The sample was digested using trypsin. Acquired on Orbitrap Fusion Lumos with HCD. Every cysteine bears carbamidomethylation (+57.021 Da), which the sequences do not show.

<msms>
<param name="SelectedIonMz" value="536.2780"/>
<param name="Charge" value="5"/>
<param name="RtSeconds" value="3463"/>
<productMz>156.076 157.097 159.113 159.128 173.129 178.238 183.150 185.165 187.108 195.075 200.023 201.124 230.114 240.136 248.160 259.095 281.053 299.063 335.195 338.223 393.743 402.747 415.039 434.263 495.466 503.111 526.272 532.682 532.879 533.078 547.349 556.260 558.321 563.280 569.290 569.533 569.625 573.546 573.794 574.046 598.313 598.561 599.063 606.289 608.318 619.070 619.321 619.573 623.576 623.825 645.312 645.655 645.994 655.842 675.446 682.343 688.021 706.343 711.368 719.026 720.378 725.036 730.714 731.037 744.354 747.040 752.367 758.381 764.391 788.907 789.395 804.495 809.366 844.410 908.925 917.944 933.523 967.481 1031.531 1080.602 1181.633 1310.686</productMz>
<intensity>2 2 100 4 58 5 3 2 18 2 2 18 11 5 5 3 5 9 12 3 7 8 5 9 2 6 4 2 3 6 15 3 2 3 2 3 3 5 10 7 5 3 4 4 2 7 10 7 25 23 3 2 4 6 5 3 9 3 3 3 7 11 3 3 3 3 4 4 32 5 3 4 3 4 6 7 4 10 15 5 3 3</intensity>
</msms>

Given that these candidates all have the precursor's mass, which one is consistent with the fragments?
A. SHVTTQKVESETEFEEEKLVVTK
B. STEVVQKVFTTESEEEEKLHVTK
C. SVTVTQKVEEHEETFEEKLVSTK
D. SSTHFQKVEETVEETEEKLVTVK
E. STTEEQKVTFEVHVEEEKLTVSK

(C)

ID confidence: 99%
Assigned peaks:
248.160	y2
335.195	y3
434.263	y4
547.349	y5
675.446	y6
338.223	y6^2+
804.495	y7
402.747	y7^2+
933.523	y8
1080.602	y9
1181.633	y10
1310.686	y11
655.842	y11^2+
720.378	y12^2+
788.907	y13^2+
526.272	y13^3+
569.290	y14^3+
917.944	y15^2+
967.481	y16^2+
645.312	y16^3+
1031.531	y17^2+
688.021	y17^3+
730.714	y18^3+
764.391	y19^3+
187.108	b2
844.410	b22^3+
393.743	y7-H2O^2+
711.368	y12-H2O^2+
908.925	y15-H2O^2+
598.313	b6-H2O
159.113	a2
532.682	precursor-H2O^5+
532.879	precursor-NH3^5+
173.129	internal VT-CO
201.124	internal VT
230.114	internal TQ
259.095	internal EE
533.078	precursor-NH3^5+ isotope
569.625	y14^3+ isotope